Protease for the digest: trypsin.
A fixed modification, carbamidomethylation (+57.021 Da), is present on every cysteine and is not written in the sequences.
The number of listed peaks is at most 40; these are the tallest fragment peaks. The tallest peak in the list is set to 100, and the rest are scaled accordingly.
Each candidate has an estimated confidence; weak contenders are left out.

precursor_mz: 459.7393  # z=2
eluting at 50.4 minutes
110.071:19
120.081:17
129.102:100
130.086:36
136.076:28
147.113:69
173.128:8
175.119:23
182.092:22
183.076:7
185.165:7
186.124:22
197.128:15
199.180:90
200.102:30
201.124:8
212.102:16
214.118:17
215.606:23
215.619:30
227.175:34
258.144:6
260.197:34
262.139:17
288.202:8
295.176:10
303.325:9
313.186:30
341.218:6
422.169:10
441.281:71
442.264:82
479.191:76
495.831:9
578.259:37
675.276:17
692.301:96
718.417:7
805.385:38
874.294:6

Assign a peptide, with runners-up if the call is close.
LLNVGCDK, 0.99

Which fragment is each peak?
129.102 y1-H2O | 692.301 y6 | 199.180 a2 | 479.191 y4 | 147.113 y1 | 805.385 y7 | 578.259 y5 | 130.086 y1-NH3 | 227.175 b2 | 186.124 int. NV-CO | 675.276 y6-NH3 | 262.139 y2 | 214.118 int. NV | 422.169 y3 | 341.218 b3